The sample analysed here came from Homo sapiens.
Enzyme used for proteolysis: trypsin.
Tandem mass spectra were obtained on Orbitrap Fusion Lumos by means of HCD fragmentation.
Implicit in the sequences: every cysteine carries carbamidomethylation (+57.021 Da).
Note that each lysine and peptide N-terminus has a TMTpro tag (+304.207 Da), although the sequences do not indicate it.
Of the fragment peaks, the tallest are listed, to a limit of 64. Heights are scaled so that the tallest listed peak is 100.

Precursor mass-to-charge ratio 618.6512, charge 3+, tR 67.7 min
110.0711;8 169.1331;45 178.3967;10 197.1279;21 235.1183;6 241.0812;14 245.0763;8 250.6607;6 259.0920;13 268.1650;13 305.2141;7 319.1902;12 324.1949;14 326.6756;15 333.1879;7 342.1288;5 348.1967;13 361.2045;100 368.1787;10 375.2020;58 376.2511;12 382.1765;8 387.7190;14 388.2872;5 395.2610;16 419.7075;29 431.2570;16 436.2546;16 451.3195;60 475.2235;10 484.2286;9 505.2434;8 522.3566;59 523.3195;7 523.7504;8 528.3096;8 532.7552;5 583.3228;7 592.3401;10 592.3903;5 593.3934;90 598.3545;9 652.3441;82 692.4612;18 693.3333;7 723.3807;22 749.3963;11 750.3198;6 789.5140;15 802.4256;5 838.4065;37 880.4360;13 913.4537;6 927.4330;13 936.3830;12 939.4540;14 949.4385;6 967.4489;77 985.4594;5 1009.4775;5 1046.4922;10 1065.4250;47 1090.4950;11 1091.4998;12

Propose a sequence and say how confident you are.
AFS(+79.97)MDEPVAAK
ID confidence: 99%

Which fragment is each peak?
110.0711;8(none) 169.1331;45(none) 178.3967;10(none) 197.1279;21(none) 235.1183;6(none) 241.0812;14(none) 245.0763;8(none) 250.6607;6(none) 259.0920;13(none) 268.1650;13(int. PVA) 305.2141;7(cleaved tag) 319.1902;12(none) 324.1949;14(none) 326.6756;15(none) 333.1879;7(none) 342.1288;5(int. DEP) 348.1967;13(none) 361.2045;100(none) 368.1787;10(none) 375.2020;58(none) 376.2511;12(b1) 382.1765;8(none) 387.7190;14(none) 388.2872;5(none) 395.2610;16(y5²⁺) 419.7075;29(none) 431.2570;16(none) 436.2546;16(none) 451.3195;60(y1) 475.2235;10(none) 484.2286;9(none) 505.2434;8(none) 522.3566;59(y2) 523.3195;7(b2) 523.7504;8(none) 528.3096;8(none) 532.7552;5(none) 583.3228;7(none) 592.3401;10(b3-H3PO4) 592.3903;5(none) 593.3934;90(y3) 598.3545;9(none) 652.3441;82(none) 692.4612;18(y4) 693.3333;7(none) 723.3807;22(b4-H3PO4) 749.3963;11(none) 750.3198;6(none) 789.5140;15(y5) 802.4256;5(none) 838.4065;37(b5-H3PO4) 880.4360;13(none) 913.4537;6(none) 927.4330;13(none) 936.3830;12(b5) 939.4540;14(none) 949.4385;6(none) 967.4489;77(b6-H3PO4) 985.4594;5(none) 1009.4775;5(none) 1046.4922;10(none) 1065.4250;47(b6) 1090.4950;11(none) 1091.4998;12(none)

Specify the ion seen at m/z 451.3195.
The peak at m/z 451.3195 comes from y1, that is, the last residue (K), charge 1+.

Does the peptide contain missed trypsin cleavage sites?
No.